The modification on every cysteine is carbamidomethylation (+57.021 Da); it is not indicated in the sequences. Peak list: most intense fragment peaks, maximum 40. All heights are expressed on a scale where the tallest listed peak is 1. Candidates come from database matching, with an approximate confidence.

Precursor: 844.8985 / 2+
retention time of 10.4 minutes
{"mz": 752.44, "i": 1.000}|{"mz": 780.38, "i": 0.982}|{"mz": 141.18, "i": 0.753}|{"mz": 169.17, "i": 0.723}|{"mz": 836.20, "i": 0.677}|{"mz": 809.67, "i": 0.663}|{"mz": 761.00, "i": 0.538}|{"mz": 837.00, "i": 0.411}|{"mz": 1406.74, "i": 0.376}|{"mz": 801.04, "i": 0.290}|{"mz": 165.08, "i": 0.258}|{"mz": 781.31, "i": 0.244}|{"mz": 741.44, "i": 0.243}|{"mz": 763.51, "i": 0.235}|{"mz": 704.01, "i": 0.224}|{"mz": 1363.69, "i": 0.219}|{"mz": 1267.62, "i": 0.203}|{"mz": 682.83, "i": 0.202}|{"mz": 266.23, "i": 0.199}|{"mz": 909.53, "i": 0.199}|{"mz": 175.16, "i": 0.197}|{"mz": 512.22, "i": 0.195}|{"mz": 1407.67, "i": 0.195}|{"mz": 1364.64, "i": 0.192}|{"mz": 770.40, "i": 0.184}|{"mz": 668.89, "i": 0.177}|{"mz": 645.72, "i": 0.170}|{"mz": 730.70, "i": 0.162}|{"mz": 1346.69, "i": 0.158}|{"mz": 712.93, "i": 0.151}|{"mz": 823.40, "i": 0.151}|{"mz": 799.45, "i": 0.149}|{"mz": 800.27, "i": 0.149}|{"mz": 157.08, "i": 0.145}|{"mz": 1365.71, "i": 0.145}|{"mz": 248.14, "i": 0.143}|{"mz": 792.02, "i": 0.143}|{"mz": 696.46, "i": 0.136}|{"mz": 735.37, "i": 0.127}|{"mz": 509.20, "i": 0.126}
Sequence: APPPSSESRPPCHGGR
Estimated probability: 90%
Other candidates: none
Modifications: only the fixed ones; Monoisotopic mass: 1687.7849 Da; Error: -1.4 ppm; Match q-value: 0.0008; Protein match: Ras and Rab interactor 2 (RIN2, Q8WYP3); Position in protein: 411-426; Organism: Homo sapiens; Order taken from the database: P4-E7, S8-R9, P10-G15
Interpreted peaks:
{"mz": 752.44, "i": 1.000} none|{"mz": 780.38, "i": 0.982} y7|{"mz": 141.18, "i": 0.753} a2|{"mz": 169.17, "i": 0.723} b2|{"mz": 836.20, "i": 0.677} prec-H2O 2+|{"mz": 809.67, "i": 0.663} y15 2+|{"mz": 761.00, "i": 0.538} y14 2+|{"mz": 837.00, "i": 0.411} none|{"mz": 1406.74, "i": 0.376} none|{"mz": 801.04, "i": 0.290} none|{"mz": 165.08, "i": 0.258} none|{"mz": 781.31, "i": 0.244} y7 isotope|{"mz": 741.44, "i": 0.243} none|{"mz": 763.51, "i": 0.235} none|{"mz": 704.01, "i": 0.224} none|{"mz": 1363.69, "i": 0.219} none|{"mz": 1267.62, "i": 0.203} none|{"mz": 682.83, "i": 0.202} none|{"mz": 266.23, "i": 0.199} b3|{"mz": 909.53, "i": 0.199} b9|{"mz": 175.16, "i": 0.197} y1|{"mz": 512.22, "i": 0.195} y9 2+|{"mz": 1407.67, "i": 0.195} none|{"mz": 1364.64, "i": 0.192} none|{"mz": 770.40, "i": 0.184} none|{"mz": 668.89, "i": 0.177} none|{"mz": 645.72, "i": 0.170} none|{"mz": 730.70, "i": 0.162} none|{"mz": 1346.69, "i": 0.158} none|{"mz": 712.93, "i": 0.151} none|{"mz": 823.40, "i": 0.151} none|{"mz": 799.45, "i": 0.149} none|{"mz": 800.27, "i": 0.149} none|{"mz": 157.08, "i": 0.145} y1-H2O|{"mz": 1365.71, "i": 0.145} none|{"mz": 248.14, "i": 0.143} b3-H2O|{"mz": 792.02, "i": 0.143} none|{"mz": 696.46, "i": 0.136} none|{"mz": 735.37, "i": 0.127} b8-H2O|{"mz": 509.20, "i": 0.126} none

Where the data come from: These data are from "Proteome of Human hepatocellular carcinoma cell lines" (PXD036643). Material from Homo sapiens was analysed. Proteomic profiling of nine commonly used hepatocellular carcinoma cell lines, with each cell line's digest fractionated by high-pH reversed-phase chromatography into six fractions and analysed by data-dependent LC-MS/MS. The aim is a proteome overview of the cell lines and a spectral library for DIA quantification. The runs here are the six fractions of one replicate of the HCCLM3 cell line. Conditions of this sample: run type: fraction series; strain: HCCLM3; material: cultured cells; health: hepatocellular carcinoma; medium: DMEM with 10% fetal bovine serum; extract: whole-cell lysate tryptic peptides, high-pH reversed-phase fractionated; fraction: 2. Proteins were digested with trypsin. The measurements used Q Exactive HF as the mass spectrometer and HCD for fragmentation. Fragment masses are of low resolution, good to about 0.5 m/z.